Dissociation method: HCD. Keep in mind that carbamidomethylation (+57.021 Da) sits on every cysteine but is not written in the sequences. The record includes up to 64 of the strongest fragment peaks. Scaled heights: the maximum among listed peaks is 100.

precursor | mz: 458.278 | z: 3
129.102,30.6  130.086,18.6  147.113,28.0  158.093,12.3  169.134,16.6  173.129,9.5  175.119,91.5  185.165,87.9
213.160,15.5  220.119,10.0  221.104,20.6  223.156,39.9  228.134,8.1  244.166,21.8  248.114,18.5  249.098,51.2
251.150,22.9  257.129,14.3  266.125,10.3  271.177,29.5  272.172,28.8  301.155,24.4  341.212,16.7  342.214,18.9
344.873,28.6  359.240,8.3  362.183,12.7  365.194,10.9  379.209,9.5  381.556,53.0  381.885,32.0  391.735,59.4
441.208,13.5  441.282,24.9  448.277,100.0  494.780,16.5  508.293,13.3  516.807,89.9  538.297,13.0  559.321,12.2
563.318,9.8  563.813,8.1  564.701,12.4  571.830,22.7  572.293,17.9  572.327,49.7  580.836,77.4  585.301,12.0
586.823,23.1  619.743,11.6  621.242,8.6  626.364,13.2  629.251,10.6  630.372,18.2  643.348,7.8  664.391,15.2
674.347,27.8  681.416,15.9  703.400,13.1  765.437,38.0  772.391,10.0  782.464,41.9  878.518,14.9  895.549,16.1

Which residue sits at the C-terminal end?
The residue is arginine (R).

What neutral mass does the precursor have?
Multiplying (m/z − 1.00728) by 3 gives a neutral mass of 1371.812 Da.

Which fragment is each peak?
175.119: y(1); 272.172: y(2); 681.416: y(6); 782.464: y(7); 391.735: y(7)^2+; 895.549: y(8); 448.277: y(8)^2+; 516.807: y(9)^2+; 344.873: y(9)^3+; 580.836: y(10)^2+; 630.372: y(11)^2+; 213.160: b(2); 158.093: y(1)-17; 664.391: y(6)-17; 765.437: y(7)-17; 878.518: y(8)-17; 508.293: y(9)-17^2+; 571.830: y(10)-18^2+; 572.327: y(10)-17^2+; 185.165: a(2); 223.156: int HI-28; 228.134: int VQ; 251.150: int HI; 266.125: int QH; 365.194: int VQH; 379.209: int QHI

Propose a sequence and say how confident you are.
LVQHITGPVRPR (confidence 99%)